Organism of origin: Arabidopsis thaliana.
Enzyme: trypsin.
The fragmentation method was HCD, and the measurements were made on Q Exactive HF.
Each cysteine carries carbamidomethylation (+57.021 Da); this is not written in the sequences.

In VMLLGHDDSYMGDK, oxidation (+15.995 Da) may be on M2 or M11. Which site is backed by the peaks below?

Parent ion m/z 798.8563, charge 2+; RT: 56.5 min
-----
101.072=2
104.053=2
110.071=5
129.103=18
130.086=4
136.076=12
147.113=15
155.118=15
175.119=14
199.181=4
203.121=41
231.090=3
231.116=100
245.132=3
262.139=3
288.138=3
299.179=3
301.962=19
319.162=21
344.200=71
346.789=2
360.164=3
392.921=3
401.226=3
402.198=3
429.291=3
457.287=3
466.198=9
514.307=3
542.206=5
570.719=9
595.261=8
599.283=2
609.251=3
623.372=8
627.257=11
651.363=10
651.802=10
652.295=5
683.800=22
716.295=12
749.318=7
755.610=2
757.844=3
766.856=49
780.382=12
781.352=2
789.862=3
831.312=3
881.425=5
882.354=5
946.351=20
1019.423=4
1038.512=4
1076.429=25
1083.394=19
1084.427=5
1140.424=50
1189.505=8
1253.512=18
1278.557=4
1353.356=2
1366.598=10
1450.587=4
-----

The evidence from b_2 at 231.116, b_3 at 344.200 and y_10 at 1140.424 fits M11 and not M2. It sits on M11: VMLLGHDDSYM[Oxidation]GDK.

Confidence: near certain
Ion assignments:
b_2: 231.116
b_3: 344.200
y_10: 1140.424
precursor-CH4SO++: 766.856
a_2: 203.121
y_10-CH4SO: 1076.429
y_12++: 683.800
y_3: 319.162
y_8: 946.351
y_9: 1083.394
y_1-H2O: 129.103
y_11: 1253.512
y_1: 147.113
y_6: 716.295
immonium Y: 136.076
y_11++: 627.257
b_6: 651.363
y_12: 1366.598
y_12-CH4SO++: 651.802
y_4: 466.198
y_10++: 570.719
a_6: 623.372
y_11-CH4SO++: 595.261
y_13++: 749.318
y_8-CH4SO: 882.354
b_8: 881.425
immonium H: 110.071
y_9++: 542.206
y_6-CH4SO: 652.295
y_1-NH3: 130.086
b_13: 1450.587
b_11: 1278.557
y_7: 831.312
y_2: 262.139
precursor-H2O++: 789.862
int ML: 245.132
b_4: 457.287
a_4: 429.291
b_5: 514.307
y_4-CH4SO: 402.198
immonium M: 104.053